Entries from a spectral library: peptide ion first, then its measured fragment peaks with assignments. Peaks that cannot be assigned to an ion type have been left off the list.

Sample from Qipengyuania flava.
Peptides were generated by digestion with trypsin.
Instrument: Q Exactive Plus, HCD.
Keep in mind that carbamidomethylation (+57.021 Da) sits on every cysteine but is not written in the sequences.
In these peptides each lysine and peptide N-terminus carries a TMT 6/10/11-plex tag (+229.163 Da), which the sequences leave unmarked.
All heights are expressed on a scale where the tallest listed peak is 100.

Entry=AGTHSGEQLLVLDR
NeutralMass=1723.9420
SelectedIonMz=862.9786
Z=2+
> 110.0712/7 = imm. H
> 112.0870/7 = imm. R-NH3
> 157.1084/4 = y1-H2O
> 158.0917/4 = y1-NH3
> 175.1185/100 = y1
> 230.1695/67 = intact tag
> 273.2124/8 = a1
> 290.1483/4 = y2
> 301.2073/21 = b1
> 358.2279/7 = b2
> 403.2293/7 = y3
> 431.2828/5 = a3
> 435.2240/4 = b7++
> 459.2753/18 = b3
> 499.2494/35 = b8++
> 502.2975/6 = y4
> 555.7894/41 = b9++
> 568.3393/6 = a4
> 596.3337/12 = b4
> 612.3315/21 = b10++
> 615.3743/7 = y5
> 661.8666/4 = b11++
> 683.3617/5 = b5
> 853.9678/17 = prec-H2O++
> 854.4707/26 = prec-NH3++
> 856.5222/8 = y7
> 869.4326/5 = b7
> 1042.5884/18 = y9
> 1129.6194/18 = y10
> 1223.6527/7 = b10
> 1266.6750/20 = y11
> 1550.8383/32 = b13
END
Certainty: confident

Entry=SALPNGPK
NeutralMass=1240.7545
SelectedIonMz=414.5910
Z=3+
> 212.1024/19 = PN internal
> 230.1695/60 = intact tag
> 237.1671/29 = y2++
> 269.1237/6 = PNG internal
> 317.2010/21 = b1
> 360.2433/21 = a2
> 362.7117/14 = y5-NH3++
> 370.2262/5 = b2-H2O
> 376.2747/93 = y1
> 388.2381/92 = b2
> 473.3277/61 = y2
> 501.3220/100 = b3
> 530.3485/21 = y3
> 627.3644/32 = y4-NH3
> 644.3915/10 = y4
> 712.4182/3 = b5
> 724.4174/9 = y5-NH3
> 752.4189/2 = b6-NH3
END
Certainty: confident

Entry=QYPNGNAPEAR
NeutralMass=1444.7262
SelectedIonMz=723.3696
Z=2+
> 112.0869/4 = imm. R-NH3
> 158.0926/8 = y1-NH3
> 175.1186/66 = y1
> 199.1066/4 = PE-CO internal
> 227.1028/6 = PE internal
> 229.1288/6 = y2-NH3
> 230.1693/66 = intact tag
> 246.1555/67 = y2
> 298.1404/6 = APE internal
> 330.2335/35 = a1
> 358.2279/100 = b1
> 455.2239/16 = y4-NH3
> 472.2487/7 = y4
> 493.2970/17 = a2
> 521.2911/63 = b2
> 714.8523/31 = prec-NH3++
> 903.4448/15 = b6
> 908.4111/5 = y9-NH3
> 925.4458/83 = y9
> 946.4899/5 = a7
> 957.4689/5 = b7-NH3
> 974.4838/23 = b7
> 1088.5077/31 = y10
> 1183.5565/5 = b9-NH3
> 1200.5886/14 = b9
END
Certainty: confident

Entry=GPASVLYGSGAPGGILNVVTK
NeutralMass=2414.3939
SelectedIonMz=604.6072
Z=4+
> 136.0755/100 = imm. Y
> 212.1026/24 = PGG internal
> 228.1339/11 = GGI internal
> 230.1697/37 = intact tag
> 325.1862/21 = PGGI internal
> 327.2020/4 = LNV internal
> 376.2748/77 = y1
> 438.2719/8 = PGGIL internal
> 455.2837/4 = b3
> 477.3225/74 = y2
> 524.3032/15 = b4-H2O
> 542.3134/28 = b4
> 552.3137/8 = PGGILN internal
> 576.3929/62 = y3
> 600.3545/27 = prec-NH3++++
> 613.3846/15 = a5
> 623.3753/6 = b5-H2O
> 641.3804/70 = b5
> 675.4598/13 = y4
> 754.4634/58 = b6
> 789.5016/16 = y5
> 902.5828/11 = y6
> 1189.6350/9 = b11
END
Certainty: confident

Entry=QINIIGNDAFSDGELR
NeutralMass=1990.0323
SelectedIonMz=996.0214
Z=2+
> 112.0870/1 = imm. R-NH3
> 120.0806/6 = imm. F
> 157.1085/1 = y1-H2O
> 158.0923/6 = y1-NH3
> 175.1185/32 = y1
> 187.0712/4 = DA internal
> 228.1342/4 = IN internal
> 230.1695/42 = intact tag
> 271.1757/8 = y2-NH3
> 287.0980/1 = GND internal
> 288.2021/48 = y2
> 301.1147/1 = NDA internal
> 302.0982/1 = DGE internal
> 330.2329/26 = a1
> 341.2159/1 = INI internal
> 358.2276/79 = b1
> 389.1287/3 = SDGE internal
> 417.2444/1 = y3
> 443.3164/11 = a2
> 456.2559/1 = y4-H2O
> 457.2419/3 = y4-NH3
> 471.3111/35 = b2
> 474.2657/100 = y4
> 557.3596/4 = a3
> 568.3265/1 = b3-NH3
> 572.2719/3 = y5-NH3
> 585.3538/60 = b3
> 589.2950/3 = y5
> 659.3004/3 = y6-NH3
> 670.4434/19 = a4
> 676.3270/5 = y6
> 698.4373/49 = b4
> 783.5265/3 = a5
> 811.5215/32 = b5
> 823.3891/4 = y7
> 868.5461/6 = b6
> 894.4291/50 = y8
> 982.5818/6 = b7
> 987.0238/10 = prec-H2O++
> 987.5089/36 = prec-NH3++
> 1009.4596/4 = y9
> 1080.5807/1 = b8-NH3
> 1097.6123/24 = b8
> 1123.4965/5 = y10
> 1163.4818/2 = y11-NH3
> 1168.6431/5 = b9
> 1180.5193/32 = y11
> 1276.5820/1 = y12-NH3
> 1293.6058/27 = y12
> 1315.7111/5 = b10
> 1406.6825/8 = y13
> 1500.7548/2 = b12-NH3
> 1502.7324/1 = y14-H2O
> 1503.7004/3 = y14-NH3
> 1517.7831/16 = b12
> 1520.7299/20 = y14
> 1633.8165/16 = y15
> 1703.8282/5 = b14
END
Certainty: confident

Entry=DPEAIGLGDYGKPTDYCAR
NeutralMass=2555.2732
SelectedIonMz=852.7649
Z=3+
> 136.0756/5 = imm. Y
> 158.0925/3 = y1-NH3
> 175.1186/25 = y1
> 227.1020/6 = PE internal
> 230.1694/76 = intact tag
> 298.1388/15 = PEA internal
> 345.1963/100 = b1
> 543.2975/5 = a3
> 569.2497/60 = y4
> 571.2893/15 = b3
> 642.3273/24 = b4
> 648.8282/3 = y9++
> 730.3618/52 = y10++
> 755.4169/12 = b5
> 812.4364/15 = b6
> 816.3858/6 = y12++
> 837.9541/27 = b12++
> 882.3751/25 = y7
> 901.4434/13 = y14++
> 925.5182/5 = b7
> 993.5060/5 = y16++
> 994.5075/23 = b15++
> 1097.5581/22 = b9
> 1106.5519/37 = y18++
> 1459.7133/5 = y10
END
Certainty: confident